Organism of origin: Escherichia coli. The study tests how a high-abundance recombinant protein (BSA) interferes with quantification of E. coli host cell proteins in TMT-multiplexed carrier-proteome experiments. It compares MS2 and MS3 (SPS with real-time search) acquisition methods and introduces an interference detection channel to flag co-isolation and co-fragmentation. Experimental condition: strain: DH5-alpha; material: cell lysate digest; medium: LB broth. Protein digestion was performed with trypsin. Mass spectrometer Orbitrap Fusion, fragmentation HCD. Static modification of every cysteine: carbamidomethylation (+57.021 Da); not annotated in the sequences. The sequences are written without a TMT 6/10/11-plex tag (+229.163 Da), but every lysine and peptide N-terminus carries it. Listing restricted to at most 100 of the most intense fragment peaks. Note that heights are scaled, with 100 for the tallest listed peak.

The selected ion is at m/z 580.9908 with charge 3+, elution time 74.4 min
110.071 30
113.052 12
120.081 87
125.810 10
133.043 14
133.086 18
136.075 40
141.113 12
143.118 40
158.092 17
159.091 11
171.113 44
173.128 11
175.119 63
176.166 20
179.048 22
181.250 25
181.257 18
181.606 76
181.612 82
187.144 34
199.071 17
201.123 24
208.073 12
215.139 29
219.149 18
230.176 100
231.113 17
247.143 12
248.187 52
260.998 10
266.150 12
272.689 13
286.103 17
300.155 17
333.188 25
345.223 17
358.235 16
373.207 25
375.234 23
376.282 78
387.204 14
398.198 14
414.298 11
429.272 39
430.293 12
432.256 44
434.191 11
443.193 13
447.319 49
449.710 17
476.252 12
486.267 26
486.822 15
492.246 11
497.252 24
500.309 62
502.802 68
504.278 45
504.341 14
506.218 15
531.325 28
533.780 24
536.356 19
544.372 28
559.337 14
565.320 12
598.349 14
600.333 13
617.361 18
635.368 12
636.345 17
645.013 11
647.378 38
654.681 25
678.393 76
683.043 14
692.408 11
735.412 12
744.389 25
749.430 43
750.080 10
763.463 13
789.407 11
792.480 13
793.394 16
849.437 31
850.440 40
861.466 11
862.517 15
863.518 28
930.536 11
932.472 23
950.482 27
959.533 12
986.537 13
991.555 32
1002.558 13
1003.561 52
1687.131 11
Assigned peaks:
* 175.119 = y(1)
* 333.188 = y(3)
* 432.256 = y(4)
* 531.325 = y(5)
* 678.393 = y(6)
* 504.278 = y(9)^2+
* 358.235 = b(1)
* 429.272 = b(2)
* 500.309 = b(3)
* 647.378 = b(4)
* 849.437 = b(6)
* 950.482 = b(7)
* 158.092 = y(1)-NH3
* 932.472 = b(7)-H2O
* 120.081 = immonium F
Best match: QAAFSDTIFVVGTR, confident
Chemical formula: C76[13C]4H126N19[15N]O23; Calculated monoisotopic mass: 1739.9409 Da; Matched intensity: 24%; Bonds covered: 12 of 13; Source protein: Glutamate/aspartate import solute-binding protein (gltI, P37902); Protein positions: 123-136; Protein's organism: Escherichia coli